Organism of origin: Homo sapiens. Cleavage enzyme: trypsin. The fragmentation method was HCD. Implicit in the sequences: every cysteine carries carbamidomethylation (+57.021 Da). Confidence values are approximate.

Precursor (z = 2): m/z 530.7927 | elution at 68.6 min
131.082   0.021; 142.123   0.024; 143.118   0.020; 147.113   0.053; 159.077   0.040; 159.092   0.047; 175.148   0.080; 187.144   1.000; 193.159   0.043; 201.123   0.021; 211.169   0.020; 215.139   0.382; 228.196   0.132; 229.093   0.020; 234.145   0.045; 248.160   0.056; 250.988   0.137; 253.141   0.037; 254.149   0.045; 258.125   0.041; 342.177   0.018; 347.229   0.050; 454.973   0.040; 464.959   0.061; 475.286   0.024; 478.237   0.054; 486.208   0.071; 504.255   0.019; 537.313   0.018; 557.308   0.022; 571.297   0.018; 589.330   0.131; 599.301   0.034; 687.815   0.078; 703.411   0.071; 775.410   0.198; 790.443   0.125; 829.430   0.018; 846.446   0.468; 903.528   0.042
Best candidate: TLAWNNITK
Match probability: 99%
Elemental formula: C48H77N13O14
Calculated mass: 1059.5713 Da
Error: -0.4 ppm
Bonds covered: 6 of 8
Protein match: Protein FAN (NSMAF, Q92636)
Residues: 611-619
Observed mass: 1059.571 Da
Interpreted peaks: 187.144 a2, 846.446 y7, 215.139 b2, 775.410 y6, 589.330 y5, 486.208 internal AWNN, 248.160 y2, 147.113 y1, 159.092 imm(W), 258.125 internal AW, 475.286 y4, 229.093 internal NN, 342.177 internal NNI